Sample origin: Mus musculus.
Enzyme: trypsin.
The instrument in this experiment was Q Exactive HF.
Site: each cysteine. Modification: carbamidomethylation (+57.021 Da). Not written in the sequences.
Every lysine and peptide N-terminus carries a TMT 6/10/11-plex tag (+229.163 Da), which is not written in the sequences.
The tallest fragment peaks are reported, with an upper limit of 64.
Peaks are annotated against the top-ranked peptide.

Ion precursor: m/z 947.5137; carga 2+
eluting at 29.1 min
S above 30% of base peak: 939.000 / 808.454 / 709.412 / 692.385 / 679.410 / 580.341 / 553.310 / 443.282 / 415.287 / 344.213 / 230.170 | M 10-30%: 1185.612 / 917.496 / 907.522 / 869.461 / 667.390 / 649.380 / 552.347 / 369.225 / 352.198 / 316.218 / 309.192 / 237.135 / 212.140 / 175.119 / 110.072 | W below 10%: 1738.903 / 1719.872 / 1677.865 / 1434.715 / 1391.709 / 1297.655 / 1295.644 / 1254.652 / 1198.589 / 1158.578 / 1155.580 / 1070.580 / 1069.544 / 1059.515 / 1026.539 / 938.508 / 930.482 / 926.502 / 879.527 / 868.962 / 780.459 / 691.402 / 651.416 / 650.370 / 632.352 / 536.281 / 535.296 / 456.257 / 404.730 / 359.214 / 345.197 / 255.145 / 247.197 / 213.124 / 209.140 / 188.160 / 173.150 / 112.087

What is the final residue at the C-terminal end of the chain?
Residue: arginine (R).

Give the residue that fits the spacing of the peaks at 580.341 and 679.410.
gap=99.069; residue=valine (V); residue mass=99.068

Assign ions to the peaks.
110.07 is imm(H); 112.09 is imm(R-NH3); 175.12 is y(1); 209.14 is int(VH-CO); 230.17 is tag ion; 237.14 is int(VH); 255.15 is y(2)-NH3; 316.22 is a(1); 344.21 is b(1); 352.20 is y(3)-NH3; 369.23 is y(3); 415.29 is a(2); 443.28 is b(2); 456.26 is y(4); 535.30 is y(5)-H2O; 536.28 is y(5)-NH3; 552.35 is a(3); 553.31 is y(5); 580.34 is b(3); 651.42 is a(4); 679.41 is b(4); 691.40 is y(6)-H2O; 692.39 is y(6)-NH3; 709.41 is y(6); 780.46 is a(5); 808.45 is b(5); 879.53 is a(6); 907.52 is b(6); 938.51 is precursor-H2O^2+; 939.00 is precursor-NH3^2+; 1069.54 is y(9)-NH3; 1070.58 is b(7); 1185.61 is b(8); 1198.59 is y(10)-NH3; 1297.66 is y(11)-NH3; 1434.72 is y(12)-NH3

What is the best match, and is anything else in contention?
1) NVHVEVYDRPSPPR	almost certain